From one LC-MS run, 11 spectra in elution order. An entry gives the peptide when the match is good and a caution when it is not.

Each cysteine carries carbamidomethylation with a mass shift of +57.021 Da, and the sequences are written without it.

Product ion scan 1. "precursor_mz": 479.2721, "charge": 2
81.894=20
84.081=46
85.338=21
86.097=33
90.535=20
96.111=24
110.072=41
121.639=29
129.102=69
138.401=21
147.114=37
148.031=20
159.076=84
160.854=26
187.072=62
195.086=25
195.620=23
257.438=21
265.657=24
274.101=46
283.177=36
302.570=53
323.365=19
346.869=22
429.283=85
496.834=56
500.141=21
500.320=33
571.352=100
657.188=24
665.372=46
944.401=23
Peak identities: 147.11 -> y1 | 429.28 -> y4 | 500.32 -> y5 | 571.35 -> y6 | 187.07 -> b2 | 274.10 -> b3 | 129.10 -> y1-H2O | 159.08 -> a2 | 283.18 -> PGK internal | 84.08 -> K-NH3 immonium | 86.10 -> L/I immonium
Possible peptides: {"DASLAAPGKK": 0.99}
PTMs: none
Calculated mass: 956.5291 Da
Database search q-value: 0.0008
From protein: AB hydrolase-1 domain-containing protein (ASPBRDRAFT_118648, A0A1L9UTB7)

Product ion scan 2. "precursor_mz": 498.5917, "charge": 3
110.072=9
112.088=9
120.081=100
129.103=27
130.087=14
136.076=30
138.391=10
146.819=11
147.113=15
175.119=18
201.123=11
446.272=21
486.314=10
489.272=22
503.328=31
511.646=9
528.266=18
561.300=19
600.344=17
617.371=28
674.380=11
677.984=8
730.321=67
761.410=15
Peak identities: 147.11 -> y1 | 503.33 -> y4 | 617.37 -> y5 | 528.27 -> b4 | 730.32 -> b6 | 129.10 -> y1-H2O | 130.09 -> y1-NH3 | 600.34 -> y5-NH3 | 201.12 -> SL internal | 112.09 -> R-NH3 immonium | 120.08 -> F immonium
Possible peptides: {"ARWNSDFNSLRK": 0.90}
PTMs: none
Calculated mass: 1492.7535 Da
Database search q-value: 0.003
From protein: Uncharacterized protein (ASPBRDRAFT_193969, A0A1L9UUE7)

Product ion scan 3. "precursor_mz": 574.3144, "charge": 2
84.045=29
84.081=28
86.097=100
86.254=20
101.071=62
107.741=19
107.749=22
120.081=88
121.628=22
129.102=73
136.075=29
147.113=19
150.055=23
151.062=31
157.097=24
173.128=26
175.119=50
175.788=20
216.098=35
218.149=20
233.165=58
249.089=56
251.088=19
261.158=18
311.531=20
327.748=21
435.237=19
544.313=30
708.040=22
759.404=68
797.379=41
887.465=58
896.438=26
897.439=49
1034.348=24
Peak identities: 175.12 -> y1 | 544.31 -> y5 | 759.40 -> y7 | 887.47 -> y8 | 261.16 -> b2 | 435.24 -> y8-H2O++ | 233.17 -> a2 | 84.05 -> Q-NH3 immonium | 86.10 -> L/I immonium | 101.07 -> Q immonium | 120.08 -> F immonium
Possible peptides: {"FLQSQGQLAR": 0.90}
PTMs: none
Calculated mass: 1146.6146 Da
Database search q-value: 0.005
From protein: DUF1750-domain-containing protein (ASPBRDRAFT_113545, A0A1L9V0W6)

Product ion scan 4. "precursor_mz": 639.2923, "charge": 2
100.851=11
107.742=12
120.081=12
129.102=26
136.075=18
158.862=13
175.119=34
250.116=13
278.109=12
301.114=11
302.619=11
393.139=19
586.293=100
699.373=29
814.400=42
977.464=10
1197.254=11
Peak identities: 175.12 -> y1 | 586.29 -> y5 | 699.37 -> y6 | 814.40 -> y7 | 977.46 -> y8 | 301.11 -> b3 | 393.14 -> DNY internal | 136.08 -> Y immonium
Possible peptides: {"ADNYDIPQADR": 0.99}
PTMs: none
Calculated mass: 1276.5684 Da
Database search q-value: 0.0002
From protein: Glutathione S-transferase omega-like 2 (ASPBRDRAFT_59296, A0A1L9U5A7)

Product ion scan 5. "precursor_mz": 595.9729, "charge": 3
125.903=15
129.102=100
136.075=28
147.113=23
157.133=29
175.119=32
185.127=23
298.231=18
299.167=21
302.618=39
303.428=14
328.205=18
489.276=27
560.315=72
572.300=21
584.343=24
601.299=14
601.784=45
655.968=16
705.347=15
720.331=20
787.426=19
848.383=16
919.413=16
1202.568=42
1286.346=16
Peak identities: 147.11 -> y1 | 705.35 -> y5 | 1202.57 -> y10 | 601.78 -> y10++ | 584.34 -> b6 | 129.10 -> y1-H2O
Possible peptides: {"KAIAEAPGLDDKDWEK": 0.60}

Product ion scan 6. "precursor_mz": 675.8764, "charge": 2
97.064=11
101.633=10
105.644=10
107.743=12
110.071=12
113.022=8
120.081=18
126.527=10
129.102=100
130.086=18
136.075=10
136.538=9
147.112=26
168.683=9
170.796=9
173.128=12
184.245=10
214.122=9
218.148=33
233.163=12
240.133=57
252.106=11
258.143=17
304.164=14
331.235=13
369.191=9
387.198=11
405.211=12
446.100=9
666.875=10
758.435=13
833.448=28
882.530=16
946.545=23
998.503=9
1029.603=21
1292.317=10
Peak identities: 147.11 -> y1 | 218.15 -> y2 | 331.24 -> y3 | 833.45 -> y7 | 946.55 -> y8 | 258.14 -> b2 | 405.21 -> b3 | 129.10 -> y1-H2O | 130.09 -> y1-NH3 | 1029.60 -> y9-CH4SO | 240.13 -> b2-H2O | 387.20 -> b3-H2O | 666.88 -> p-H2O++ | 120.08 -> F immonium
Possible peptides: {"EKFLNM[Oxidation]QLLAK": 0.99}
PTMs: oxidation on M6
Calculated mass: 1349.7377 Da
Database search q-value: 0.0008
From protein: Xylulose 5-phosphate/Fructose 6-phosphate phosphoketolase N-terminal domain-containing protein (ASPBRDRAFT_137379, A0A1L9U589)

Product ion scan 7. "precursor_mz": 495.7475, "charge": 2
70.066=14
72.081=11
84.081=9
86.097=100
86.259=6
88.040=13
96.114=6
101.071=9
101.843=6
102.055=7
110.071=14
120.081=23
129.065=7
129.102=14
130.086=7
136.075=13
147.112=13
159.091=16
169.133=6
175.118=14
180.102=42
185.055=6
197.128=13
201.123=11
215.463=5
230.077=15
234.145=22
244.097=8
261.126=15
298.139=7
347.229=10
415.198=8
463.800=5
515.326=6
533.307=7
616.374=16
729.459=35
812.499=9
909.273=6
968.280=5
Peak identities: 147.11 -> y1 | 234.15 -> y2 | 347.23 -> y3 | 533.31 -> y4 | 230.08 -> b2 | 129.10 -> y1-H2O | 130.09 -> y1-NH3 | 88.04 -> a1 | 415.20 -> LDW internal | 84.08 -> K-NH3 immonium | 86.10 -> L/I immonium | 159.09 -> W immonium
Possible peptides: {"DNLDWLSK": 0.99}
PTMs: none
Calculated mass: 989.4818 Da
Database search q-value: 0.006
From protein: 26S proteasome regulatory subunit RPN2 (ASPBRDRAFT_605661, A0A1L9UHK3)

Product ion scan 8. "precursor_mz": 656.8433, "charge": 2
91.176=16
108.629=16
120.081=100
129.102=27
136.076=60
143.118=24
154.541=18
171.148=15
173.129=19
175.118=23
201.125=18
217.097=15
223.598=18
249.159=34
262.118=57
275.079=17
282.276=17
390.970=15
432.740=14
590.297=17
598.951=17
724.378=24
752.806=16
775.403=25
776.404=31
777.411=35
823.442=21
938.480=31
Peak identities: 724.38 -> y6 | 823.44 -> y7 | 938.48 -> y8 | 262.12 -> b3 | 129.10 -> y1-H2O | 120.08 -> F immonium
Possible peptides: {"FGGLDVTESFIK": 0.90}
PTMs: none
Calculated mass: 1311.6711 Da
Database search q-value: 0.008
From protein: Uncharacterized protein (ASPBRDRAFT_38929, A0A1L9UXU1)

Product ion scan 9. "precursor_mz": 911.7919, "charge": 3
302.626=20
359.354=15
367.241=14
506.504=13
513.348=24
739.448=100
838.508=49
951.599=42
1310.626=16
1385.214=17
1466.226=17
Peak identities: 513.35 -> y4 | 739.45 -> y6 | 838.51 -> y7 | 951.60 -> y8
Possible peptides: {"TLCCVLENYQTDDGIIVPEPLRK": 0.60}

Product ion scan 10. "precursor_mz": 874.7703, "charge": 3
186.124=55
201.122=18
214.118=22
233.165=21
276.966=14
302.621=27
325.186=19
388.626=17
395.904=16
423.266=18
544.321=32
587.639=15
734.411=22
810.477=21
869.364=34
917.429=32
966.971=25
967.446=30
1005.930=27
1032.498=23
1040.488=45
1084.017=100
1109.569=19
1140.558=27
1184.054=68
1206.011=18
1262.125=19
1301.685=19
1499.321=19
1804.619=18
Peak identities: 544.32 -> y4 | 1032.50 -> y8 | 917.43 -> y14++ | 966.97 -> y15++ | 1040.49 -> y16++ | 1084.02 -> y17++ | 1140.56 -> y18++ | 1184.05 -> y19++ | 1262.13 -> y21++ | 325.19 -> b4-H2O | 201.12 -> SI internal
Possible peptides: {"VGVSISFVSNREEWEMLDQIQR": 0.90}
PTMs: none
Calculated mass: 2621.2908 Da
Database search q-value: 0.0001
From protein: RNA helicase (ASPBRDRAFT_47350, A0A1L9U831)

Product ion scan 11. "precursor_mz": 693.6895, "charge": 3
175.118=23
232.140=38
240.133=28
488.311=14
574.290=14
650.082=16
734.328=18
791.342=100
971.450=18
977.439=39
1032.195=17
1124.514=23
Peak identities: 175.12 -> y1 | 232.14 -> y2 | 574.29 -> y5 | 734.33 -> y6 | 791.34 -> y7 | 977.44 -> y9 | 1124.51 -> y10 | 240.13 -> b3-H2O
Possible peptides: {"GTVLEILGTAFSVGCQVDGR": 0.90}
PTMs: only the fixed ones
Calculated mass: 2078.0466 Da
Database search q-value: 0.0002
From protein: 60S ribosomal protein L12 (ASPBRDRAFT_27974, A0A1L9UTF8)

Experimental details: Species sampled: Aspergillus brasiliensis CBS 101740. Recorded for this sample: strain: CBS 101740; material: conidia; treatment: untreated control; dose: 0 J/cm2. For digestion, trypsin was used. Which instrument? Q Exactive HF.